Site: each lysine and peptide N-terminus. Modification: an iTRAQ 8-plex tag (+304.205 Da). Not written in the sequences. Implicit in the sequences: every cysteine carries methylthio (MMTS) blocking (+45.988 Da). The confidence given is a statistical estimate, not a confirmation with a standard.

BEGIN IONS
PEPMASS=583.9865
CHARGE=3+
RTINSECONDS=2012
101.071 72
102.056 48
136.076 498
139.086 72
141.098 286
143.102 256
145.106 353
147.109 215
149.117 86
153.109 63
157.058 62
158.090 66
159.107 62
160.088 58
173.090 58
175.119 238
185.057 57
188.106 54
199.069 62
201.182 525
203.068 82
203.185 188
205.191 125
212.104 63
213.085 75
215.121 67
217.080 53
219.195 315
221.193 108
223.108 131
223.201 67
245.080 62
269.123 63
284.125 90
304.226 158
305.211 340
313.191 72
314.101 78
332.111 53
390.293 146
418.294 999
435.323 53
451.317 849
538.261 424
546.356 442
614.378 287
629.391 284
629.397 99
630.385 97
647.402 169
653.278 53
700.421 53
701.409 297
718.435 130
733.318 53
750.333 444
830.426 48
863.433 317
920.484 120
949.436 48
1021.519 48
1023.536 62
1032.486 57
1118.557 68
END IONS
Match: LQTASDESYK
Posterior probability: 0.99
Lower-ranked matches: none
Modified residues: only the fixed ones; Formula: C62[13C]14H124N18[15N]2O26; Theoretical neutral mass: 1748.9406 Da; Precursor mass error: -1.7 ppm; Cleavages seen: 8 of 9; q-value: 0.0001; Source protein: Spectrin alpha chain, non-erythrocytic 1 (SPTAN1, Q13813); Protein's organism: Homo sapiens; Measured neutral mass: 1748.938 Da; Order not shown by the fragments: S5-D6
What each peak is: 101.071 [Q immonium]; 102.056 [E immonium]; 136.076 [Y immonium]; 305.211 [cleaved tag]; 390.293 [a1]; 418.294 [b1]; 451.317 [y1]; 546.356 [b2]; 614.378 [y2]; 629.391 [b3-H2O]; 647.402 [b3]; 700.421 [b4-H2O]; 701.409 [y3]; 718.435 [b4]; 920.484 [b6]; 1118.557 [b8-H2O]

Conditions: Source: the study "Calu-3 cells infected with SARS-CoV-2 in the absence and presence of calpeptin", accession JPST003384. This one is from Homo sapiens. Conditions of this sample: strain: Calu-3; material: cells. Digest: trypsin. The experiment used TripleTOF 5600 as its mass spectrometer.